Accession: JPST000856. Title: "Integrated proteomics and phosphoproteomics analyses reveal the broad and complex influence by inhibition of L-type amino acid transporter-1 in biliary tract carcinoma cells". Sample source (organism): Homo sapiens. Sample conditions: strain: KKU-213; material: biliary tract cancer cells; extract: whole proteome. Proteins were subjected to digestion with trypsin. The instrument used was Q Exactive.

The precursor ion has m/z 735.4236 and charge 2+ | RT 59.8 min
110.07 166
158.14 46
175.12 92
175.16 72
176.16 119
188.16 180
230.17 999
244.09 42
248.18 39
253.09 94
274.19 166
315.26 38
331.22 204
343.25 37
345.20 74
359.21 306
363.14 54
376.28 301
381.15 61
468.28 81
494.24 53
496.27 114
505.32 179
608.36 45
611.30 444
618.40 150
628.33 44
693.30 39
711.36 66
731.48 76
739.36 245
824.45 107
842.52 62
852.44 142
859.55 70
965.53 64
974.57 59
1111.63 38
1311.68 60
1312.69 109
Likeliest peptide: [+229.1629]-EHDQLIEK[+229.1629]
Chance of being right: 0.99
Theoretical neutral mass: 1468.8291 Da | Precursor mass error: +2.4 ppm | Share of listed intensity explained: 77% | Source protein: Exportin-1 (XPO1, O14980) | Residues: 332-339 | Organism: Homo sapiens | Neutral mass: 1468.833 Da
Ion assignments: 230.17: cleaved tag, 611.30: b3, 359.21: b1, 376.28: y1, 739.36: b4, 331.22: a1, 505.32: y2, 110.07: imm(H), 618.40: y3, 852.44: b5, 496.27: b2, 824.45: a5, 253.09: int(HD), 468.28: a2, 731.48: y4, 859.55: y5, 711.36: a4, 965.53: b6, 842.52: y5-NH3, 381.15: int(HDQ), 974.57: y6, 494.24: int(HDQL), 244.09: int(DQ), 1111.63: y7